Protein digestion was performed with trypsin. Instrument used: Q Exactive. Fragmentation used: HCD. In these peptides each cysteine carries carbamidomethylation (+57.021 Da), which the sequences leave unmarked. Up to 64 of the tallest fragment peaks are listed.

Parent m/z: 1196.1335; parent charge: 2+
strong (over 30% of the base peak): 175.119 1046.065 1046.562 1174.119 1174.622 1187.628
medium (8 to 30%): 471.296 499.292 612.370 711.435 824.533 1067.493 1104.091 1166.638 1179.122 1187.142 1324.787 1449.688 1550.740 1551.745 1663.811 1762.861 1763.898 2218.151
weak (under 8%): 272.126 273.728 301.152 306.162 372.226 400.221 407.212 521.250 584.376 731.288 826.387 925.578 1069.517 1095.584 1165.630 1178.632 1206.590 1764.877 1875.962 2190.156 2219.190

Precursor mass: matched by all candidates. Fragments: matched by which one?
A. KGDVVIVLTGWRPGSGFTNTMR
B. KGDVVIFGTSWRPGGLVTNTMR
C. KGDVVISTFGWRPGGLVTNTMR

Answer: A, KGDVVIVLTGWRPGSGFTNTMR. Matching the b and y ions to the spectrum gives 15 for A, 9 for B and 9 for C.

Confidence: almost certain
Peak identities: 175.119 is y1, 272.126 is int GDV, 301.152 is b3, 306.162 is y2, 372.226 is a4, 400.221 is b4, 407.212 is y3, 471.296 is a5, 499.292 is b5, 521.250 is y4, 584.376 is a6, 612.370 is b6, 711.435 is b7, 824.533 is b8, 826.387 is y7, 925.578 is b9, 1046.065 is y19(2+), 1046.562 is y19(2+) 13C, 1067.493 is y10, 1187.142 is precursor-18(2+), 1187.628 is precursor-17(2+), 1206.590 is y11-17, 1324.787 is b12, 1449.688 is y13-17, 1550.740 is y14-17, 1551.745 is y14-17 13C, 1663.811 is y15-17, 1762.861 is y16-17, 1875.962 is y17-17